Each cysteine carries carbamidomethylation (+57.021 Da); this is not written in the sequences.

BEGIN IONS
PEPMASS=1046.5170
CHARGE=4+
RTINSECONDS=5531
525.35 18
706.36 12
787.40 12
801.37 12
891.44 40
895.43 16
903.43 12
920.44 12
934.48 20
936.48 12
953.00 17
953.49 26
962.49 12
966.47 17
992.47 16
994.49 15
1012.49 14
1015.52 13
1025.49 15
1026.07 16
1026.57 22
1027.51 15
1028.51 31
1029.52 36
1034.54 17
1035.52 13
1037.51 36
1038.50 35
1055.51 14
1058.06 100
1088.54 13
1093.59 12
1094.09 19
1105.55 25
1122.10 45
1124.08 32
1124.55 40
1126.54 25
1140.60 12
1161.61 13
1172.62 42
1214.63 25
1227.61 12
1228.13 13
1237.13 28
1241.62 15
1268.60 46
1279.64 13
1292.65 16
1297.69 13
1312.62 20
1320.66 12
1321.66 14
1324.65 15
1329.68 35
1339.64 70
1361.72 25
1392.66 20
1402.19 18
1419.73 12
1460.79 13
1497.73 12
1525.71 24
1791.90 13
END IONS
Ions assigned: 525.35: y4, 787.40: y6, 934.48: y7, 1161.61: y9, 1361.72: y11, 1460.79: y12, 1791.90: y15, 953.00: y16++, 1058.06: y18++, 1093.59: y19++, 1122.10: y20++, 1172.62: y21++, 1237.13: y22++, 1329.68: y24++, 992.47: b9, 1105.55: b10, 1268.60: b11, 1339.64: b12, 1525.71: b13, 920.44: b16++, 1015.52: y8-H2O, 1026.07: y18-CH4SO++, 1228.13: y22-H2O++, 1292.65: y23-NH3++, 1320.66: y24-H2O++, 1497.73: a13, 1026.57: y18-CH4SO++ M+1, 1094.09: y19++ M+1
Proposed peptide: VNPSQTHNNLYAWGQETGAPILTDDVSLQVFM(+15.99)DHLKK, firm
PTMs: oxidation on M32 | Chemical formula: C185H284N50O59S | Calculated monoisotopic mass: 4182.0480 Da | Precursor error: -2.2 ppm | Explained intensity: 50% | Backbone bonds with an ion: 18 of 36 | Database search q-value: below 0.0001

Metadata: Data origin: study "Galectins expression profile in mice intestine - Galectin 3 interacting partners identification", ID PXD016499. Source organism: Mus musculus. Conditions of this sample: strain: C57BL/6; material: jejunum enterocytes. Proteolytic enzyme: trypsin. Method used for fragmentation: HCD.